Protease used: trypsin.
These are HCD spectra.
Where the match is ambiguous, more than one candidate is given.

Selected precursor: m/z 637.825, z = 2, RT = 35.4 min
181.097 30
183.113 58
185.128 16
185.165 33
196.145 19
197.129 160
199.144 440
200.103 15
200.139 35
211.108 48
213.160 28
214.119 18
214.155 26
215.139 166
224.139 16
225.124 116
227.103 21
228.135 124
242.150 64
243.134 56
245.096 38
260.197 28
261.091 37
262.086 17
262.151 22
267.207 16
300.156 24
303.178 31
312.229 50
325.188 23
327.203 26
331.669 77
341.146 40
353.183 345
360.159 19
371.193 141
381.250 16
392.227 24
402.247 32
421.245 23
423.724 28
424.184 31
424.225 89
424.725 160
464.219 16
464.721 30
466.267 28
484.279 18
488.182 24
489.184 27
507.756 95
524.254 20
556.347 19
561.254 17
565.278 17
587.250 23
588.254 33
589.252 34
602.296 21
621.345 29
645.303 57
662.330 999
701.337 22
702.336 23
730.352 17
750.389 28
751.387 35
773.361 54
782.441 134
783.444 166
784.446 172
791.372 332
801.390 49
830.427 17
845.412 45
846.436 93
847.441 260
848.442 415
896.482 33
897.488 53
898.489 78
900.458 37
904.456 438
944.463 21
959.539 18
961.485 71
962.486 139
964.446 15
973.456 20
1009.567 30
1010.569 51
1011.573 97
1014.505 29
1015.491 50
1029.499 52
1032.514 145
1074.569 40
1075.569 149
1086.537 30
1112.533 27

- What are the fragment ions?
  y2 +QR	303.178
y3 +V	402.247
y4 +M[+31.9898]	565.278
y5 +P	662.330
y5^2+	331.669
y6 +E	791.372
y7 +L	904.456
y8 +Q	1032.514
b2 +EL	243.134
b3 +Q	371.193
b4 +L	484.279
y5-NH3	645.303
y6-H2O	773.361
y8-H2O	1014.505
y8-NH3	1015.491
y8-H2O^2+	507.756
b2-H2O	225.124
b3-H2O	353.183
b4-H2O	466.267
a2	215.139
int. VQ-CO	200.139
int. LQ-CO	214.155
int. EP	227.103
int. VQ	228.135
int. LQ	242.150
int. PM[+31.9898]	261.091
int. PM[+31.9898]V	360.159

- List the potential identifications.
  #1 ELQLEPM[+31.9898]VQR | 0.90

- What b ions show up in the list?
  b2, b3 and b4.